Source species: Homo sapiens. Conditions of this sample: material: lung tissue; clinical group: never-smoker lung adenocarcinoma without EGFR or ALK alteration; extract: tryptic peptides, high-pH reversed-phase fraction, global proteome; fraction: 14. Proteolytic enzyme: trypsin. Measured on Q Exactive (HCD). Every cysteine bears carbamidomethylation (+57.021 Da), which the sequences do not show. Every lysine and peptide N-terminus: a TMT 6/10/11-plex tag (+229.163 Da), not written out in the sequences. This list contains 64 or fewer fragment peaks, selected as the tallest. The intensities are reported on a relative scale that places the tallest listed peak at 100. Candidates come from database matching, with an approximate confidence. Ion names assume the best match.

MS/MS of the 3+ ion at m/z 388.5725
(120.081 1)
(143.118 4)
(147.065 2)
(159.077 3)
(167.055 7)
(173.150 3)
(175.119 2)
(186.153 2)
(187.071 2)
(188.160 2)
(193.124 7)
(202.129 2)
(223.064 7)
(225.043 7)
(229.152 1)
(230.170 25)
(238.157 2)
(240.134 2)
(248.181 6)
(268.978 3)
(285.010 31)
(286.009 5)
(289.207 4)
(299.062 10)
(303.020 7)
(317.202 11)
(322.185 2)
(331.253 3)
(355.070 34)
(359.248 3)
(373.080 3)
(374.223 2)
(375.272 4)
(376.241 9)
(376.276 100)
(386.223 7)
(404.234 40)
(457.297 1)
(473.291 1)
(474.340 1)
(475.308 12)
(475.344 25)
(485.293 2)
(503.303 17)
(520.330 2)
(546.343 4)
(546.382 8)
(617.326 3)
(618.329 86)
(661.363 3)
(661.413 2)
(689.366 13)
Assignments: y1 +K 376.276 | y2 +V 475.344 | y3 +A 546.382 | y4 +D 661.413 | b1 +S 317.202 | b2 +S 404.234 | b3 +V 503.303 | b4 +D 618.329 | b5 +A 689.366 | y1-NH3 359.248 | b2-H2O 386.223 | b3-H2O 485.293 | a1 289.207 | a2 376.241 | a3 475.308 | internal DA-CO 159.077 | internal DA 187.071 | intact tag 230.170
Leading candidate: SSVDAVK (secure, 99%)
Chemical formula: C45[13C]8H92N10[15N]2O16
Share of listed intensity explained: 68%
Backbone bonds with an ion: 6 of 6
Species: Homo sapiens
Residues whose order the peaks leave open: none